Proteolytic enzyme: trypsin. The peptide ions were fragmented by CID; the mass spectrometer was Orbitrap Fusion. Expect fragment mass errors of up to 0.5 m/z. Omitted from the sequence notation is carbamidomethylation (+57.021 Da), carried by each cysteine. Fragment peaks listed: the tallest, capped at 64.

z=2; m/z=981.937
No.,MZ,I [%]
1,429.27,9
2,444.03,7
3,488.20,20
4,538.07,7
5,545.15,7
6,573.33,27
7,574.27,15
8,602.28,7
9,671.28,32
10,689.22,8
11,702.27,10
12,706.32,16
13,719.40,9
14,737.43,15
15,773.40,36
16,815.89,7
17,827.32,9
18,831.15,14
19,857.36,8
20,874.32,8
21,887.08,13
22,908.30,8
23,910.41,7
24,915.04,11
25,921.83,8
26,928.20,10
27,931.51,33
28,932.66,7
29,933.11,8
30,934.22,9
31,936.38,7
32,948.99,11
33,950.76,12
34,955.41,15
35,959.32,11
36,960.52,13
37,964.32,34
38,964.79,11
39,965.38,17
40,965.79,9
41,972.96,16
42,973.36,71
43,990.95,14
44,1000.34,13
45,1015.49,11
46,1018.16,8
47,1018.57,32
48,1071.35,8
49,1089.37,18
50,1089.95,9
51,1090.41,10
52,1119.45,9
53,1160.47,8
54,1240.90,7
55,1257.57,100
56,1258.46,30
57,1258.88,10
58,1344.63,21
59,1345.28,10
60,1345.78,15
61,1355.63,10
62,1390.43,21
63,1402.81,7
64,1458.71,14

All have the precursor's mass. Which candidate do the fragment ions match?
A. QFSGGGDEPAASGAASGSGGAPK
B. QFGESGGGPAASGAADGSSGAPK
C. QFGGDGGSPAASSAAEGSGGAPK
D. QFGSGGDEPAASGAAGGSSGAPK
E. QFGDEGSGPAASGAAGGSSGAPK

C fits best.

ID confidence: 0.99
Interpreted peaks: 429.27: y5+, 573.33: y7+, 702.27: y8+, 773.40: y9+, 931.51: y11+, 1018.57: y12+, 1160.47: y14+, 1257.57: y15+, 1344.63: y16+, 1458.71: y18+, 815.89: y20++, 706.32: b8+, 874.32: b10+, 1119.45: b13+, 827.32: y10-NH3+, 488.20: b5-NH3+, 545.15: b6-NH3+, 602.28: b7-NH3+, 689.22: b8-NH3+, 857.36: b10-NH3+, 1015.49: b12-NH3+, 973.36: prec-H2O++, 932.66: y11+ 13C, 1258.46: y15+ 13C